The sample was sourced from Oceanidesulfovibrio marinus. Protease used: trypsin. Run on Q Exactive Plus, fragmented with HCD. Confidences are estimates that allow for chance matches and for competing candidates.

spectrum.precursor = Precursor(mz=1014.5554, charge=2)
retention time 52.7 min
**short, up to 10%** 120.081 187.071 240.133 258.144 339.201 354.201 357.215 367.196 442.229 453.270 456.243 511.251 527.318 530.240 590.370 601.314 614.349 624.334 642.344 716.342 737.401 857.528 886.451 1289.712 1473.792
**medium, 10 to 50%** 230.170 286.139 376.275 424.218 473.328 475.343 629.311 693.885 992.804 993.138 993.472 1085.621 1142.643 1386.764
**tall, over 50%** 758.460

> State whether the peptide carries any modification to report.
Yes, it carries a TMT 6/10/11-plex tag on K18.

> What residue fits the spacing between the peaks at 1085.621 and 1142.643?
Spacing 57.022 -> glycine (G), residue mass 57.021.

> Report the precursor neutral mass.
Taking the proton mass 1.00728 off the m/z and then multiplying by 2 gives 2027.096 Da.

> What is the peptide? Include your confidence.
EGVVGLSPFGPMVPADVK(+229.16)
Match confidence: very strong, 99%
Next best: n/a

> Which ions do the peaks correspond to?
376.28 (y1) | 475.34 (y2) | 590.37 (y3) | 758.46 (y5) | 857.53 (y6) | 1085.62 (y8) | 1142.64 (y9) | 1289.71 (y10) | 1386.76 (y11) | 693.89 (y11^2+) | 1473.79 (y12) | 737.40 (y12^2+) | 187.07 (b2) | 286.14 (b3) | 442.23 (b5) | 642.34 (b7) | 367.20 (b4-18) | 424.22 (b5-18) | 624.33 (b7-18) | 258.14 (a3) | 614.35 (a7) | 357.22 (internal VGLS) | 530.24 (internal PFGPM) | 629.31 (internal PFGPMV) | 120.08 (immonium F) | 230.17 (intact tag)

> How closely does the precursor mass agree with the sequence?
A theoretical m/z of 1014.5555 puts the error at -0.1 ppm.